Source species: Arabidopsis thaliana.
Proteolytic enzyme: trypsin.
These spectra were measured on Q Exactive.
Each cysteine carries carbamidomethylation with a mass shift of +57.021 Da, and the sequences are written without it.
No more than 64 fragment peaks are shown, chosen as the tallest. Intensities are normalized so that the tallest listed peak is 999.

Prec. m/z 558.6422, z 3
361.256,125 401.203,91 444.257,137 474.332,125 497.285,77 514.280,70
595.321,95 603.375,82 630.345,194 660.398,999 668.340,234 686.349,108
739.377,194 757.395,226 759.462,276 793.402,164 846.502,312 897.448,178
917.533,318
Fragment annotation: {"internal GEIT": 401.203, "y4": 474.332, "y5": 603.375, "y6": 660.398, "b6-H2O": 668.340, "b6": 686.349, "b7-H2O": 739.377, "b7": 757.395, "y7": 759.462, "y8": 846.502, "b9-H2O": 897.448, "y9": 917.533}
Best candidate: ENVKNTAASVGEITLK (confidence 0.90)
Error: +3.1 ppm; Share of listed intensity explained: 79%; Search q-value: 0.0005; Observed mass: 1672.905 Da; Order taken from the database: E1-T6, I13-K16